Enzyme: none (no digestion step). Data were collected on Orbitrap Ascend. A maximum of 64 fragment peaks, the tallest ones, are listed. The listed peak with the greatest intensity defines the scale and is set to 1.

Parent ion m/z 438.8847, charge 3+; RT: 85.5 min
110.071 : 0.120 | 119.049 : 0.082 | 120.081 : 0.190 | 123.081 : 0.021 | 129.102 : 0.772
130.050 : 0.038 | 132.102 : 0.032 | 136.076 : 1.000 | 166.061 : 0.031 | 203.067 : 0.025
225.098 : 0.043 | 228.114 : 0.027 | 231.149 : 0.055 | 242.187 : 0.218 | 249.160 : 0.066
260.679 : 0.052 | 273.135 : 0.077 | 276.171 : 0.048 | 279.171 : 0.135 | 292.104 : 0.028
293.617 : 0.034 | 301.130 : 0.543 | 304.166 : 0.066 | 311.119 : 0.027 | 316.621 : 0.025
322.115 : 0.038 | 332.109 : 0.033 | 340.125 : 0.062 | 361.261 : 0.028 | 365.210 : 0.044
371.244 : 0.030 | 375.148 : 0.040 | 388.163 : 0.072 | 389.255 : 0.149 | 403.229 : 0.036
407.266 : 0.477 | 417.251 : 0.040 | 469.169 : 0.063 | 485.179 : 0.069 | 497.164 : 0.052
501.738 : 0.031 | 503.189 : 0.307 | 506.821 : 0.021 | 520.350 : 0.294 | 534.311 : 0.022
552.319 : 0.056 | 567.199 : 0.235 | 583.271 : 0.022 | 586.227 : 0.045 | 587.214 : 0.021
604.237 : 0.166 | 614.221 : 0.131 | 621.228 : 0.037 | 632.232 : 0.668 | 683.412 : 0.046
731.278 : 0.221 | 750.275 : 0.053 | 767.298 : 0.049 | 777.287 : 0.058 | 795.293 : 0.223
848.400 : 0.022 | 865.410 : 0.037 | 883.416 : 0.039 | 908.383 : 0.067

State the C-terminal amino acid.
L/I, that is, leucine or isoleucine.

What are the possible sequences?
YHSDEYIKFL
Probability: 98%

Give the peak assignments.
136.076 imm. Y
632.232 b5
301.130 b2
407.266 y3
503.189 b4
520.350 y4
795.293 b6
242.187 int(IK)
120.081 imm. F
604.237 a5
389.255 y3-18
279.171 y2
614.221 b5-18
110.071 imm. H
273.135 a2
388.163 b3
485.179 b4-18
908.383 b7
469.169 int(HSDE)
340.125 int(HSD)
777.287 b6-18
552.319 int(YIKF)
260.679 y4(2+)
767.298 a6
276.171 int(KF)
683.412 y5
225.098 int(HS)
322.115 int(HSD-18)
332.109 int(SDE)
132.102 y1
203.067 int(SD)
316.621 b5(2+)
583.271 b9-18(2+)

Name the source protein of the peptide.
Histone deacetylase 2 (HDAC2, Q92769), residues 68 to 77.